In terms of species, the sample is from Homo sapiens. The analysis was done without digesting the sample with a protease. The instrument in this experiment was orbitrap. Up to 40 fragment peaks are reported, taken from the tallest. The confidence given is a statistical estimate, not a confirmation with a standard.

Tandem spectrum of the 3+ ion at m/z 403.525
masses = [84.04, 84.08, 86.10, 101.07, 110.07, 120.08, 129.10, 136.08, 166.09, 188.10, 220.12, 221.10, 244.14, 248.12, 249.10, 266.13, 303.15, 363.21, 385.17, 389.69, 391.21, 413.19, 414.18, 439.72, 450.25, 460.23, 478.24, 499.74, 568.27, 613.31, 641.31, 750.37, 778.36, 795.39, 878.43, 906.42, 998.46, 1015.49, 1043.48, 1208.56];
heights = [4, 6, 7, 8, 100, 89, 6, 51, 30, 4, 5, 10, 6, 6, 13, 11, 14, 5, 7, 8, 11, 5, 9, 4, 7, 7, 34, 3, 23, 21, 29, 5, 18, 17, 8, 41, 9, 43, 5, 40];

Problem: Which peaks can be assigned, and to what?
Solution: 84.04 imm. Q-17, 101.07 imm. Q, 110.07 imm. H, 120.08 imm. F, 136.08 imm. Y, 166.09 y1, 244.14 b2, 266.13 internal HQ, 303.15 y2, 363.21 a3, 389.69 b6(2+), 391.21 b3, 413.19 y3-18, 414.18 y3-17, 450.25 a4, 460.23 b4-18, 478.24 b4, 568.27 y4, 613.31 a5, 641.31 b5, 750.37 a6, 778.36 b6, 878.43 a7, 906.42 b7, 1015.49 a8, 1043.48 b8, 1208.56 p

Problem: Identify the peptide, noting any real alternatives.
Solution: RSFSYHQHF
Est. probability: 0.99
Next best: -

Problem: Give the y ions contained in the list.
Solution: y1, y2 and y4.

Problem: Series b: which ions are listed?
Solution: b2, b3, b4, b5, b6, b7 and b8.